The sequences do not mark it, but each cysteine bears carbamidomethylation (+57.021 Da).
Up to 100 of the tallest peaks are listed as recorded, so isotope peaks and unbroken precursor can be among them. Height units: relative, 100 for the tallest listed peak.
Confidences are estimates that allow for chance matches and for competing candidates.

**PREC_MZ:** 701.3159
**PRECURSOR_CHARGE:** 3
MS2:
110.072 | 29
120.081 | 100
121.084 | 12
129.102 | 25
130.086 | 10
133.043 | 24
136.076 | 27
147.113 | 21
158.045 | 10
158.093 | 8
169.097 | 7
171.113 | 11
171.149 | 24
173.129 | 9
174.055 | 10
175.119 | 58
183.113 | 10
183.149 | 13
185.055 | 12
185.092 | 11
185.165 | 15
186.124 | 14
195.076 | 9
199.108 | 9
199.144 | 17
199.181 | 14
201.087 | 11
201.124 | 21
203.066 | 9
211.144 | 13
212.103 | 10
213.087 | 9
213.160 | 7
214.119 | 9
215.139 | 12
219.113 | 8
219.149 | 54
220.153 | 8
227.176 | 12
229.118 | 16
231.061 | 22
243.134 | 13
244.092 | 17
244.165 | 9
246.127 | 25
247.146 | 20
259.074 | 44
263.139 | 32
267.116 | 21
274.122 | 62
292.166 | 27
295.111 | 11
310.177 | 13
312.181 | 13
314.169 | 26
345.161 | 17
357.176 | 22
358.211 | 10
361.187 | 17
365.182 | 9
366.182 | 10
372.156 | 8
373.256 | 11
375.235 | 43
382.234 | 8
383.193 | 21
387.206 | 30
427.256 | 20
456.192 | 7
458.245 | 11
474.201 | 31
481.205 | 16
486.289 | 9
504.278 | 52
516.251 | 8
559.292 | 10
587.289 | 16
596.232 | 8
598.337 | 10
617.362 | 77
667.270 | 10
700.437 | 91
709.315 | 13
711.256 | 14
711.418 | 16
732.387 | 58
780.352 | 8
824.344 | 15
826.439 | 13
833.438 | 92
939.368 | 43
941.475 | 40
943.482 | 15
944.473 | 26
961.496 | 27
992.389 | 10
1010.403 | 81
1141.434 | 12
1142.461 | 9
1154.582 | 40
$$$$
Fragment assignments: 833.438 is y7; 1010.403 is b9; 617.362 is y5; 175.119 is y1; 732.387 is y6; 504.278 is y4; 939.368 is b8; 375.235 is y3; 110.072 is immonium H; 961.496 is y8; 944.473 is y8-NH3; 231.061 is b2; 481.205 is int IDDH; 824.344 is b7; 943.482 is y8-H2O; 711.256 is b6; 992.389 is b9-H2O; 366.182 is int DHL; 358.211 is y3-NH3; 203.066 is a2; 158.093 is y1-NH3
Assignment: N(+0.98)DIDDHLDAMQTDLESLR
Match probability: 98%
Modifications: deamidation on N1
Precursor mass error: -0.5 ppm
Matched intensity: 33%
Cleavages seen: 12 of 17
Neutral mass: 2100.926 Da

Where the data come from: Species listed for the study: Spodoptera frugiperda and Trichoplusia ni. Recorded for this sample: strain: Sf21; material: cells; extract: tryptic peptides, high pH reversed-phase prefractionated; method: MaxQuant Andromeda peak list, HCD FTMS. Proteolysis: trypsin. These are deconvoluted peaks, so an ion of higher charge, the precursor included, can appear at its 1+ m/z.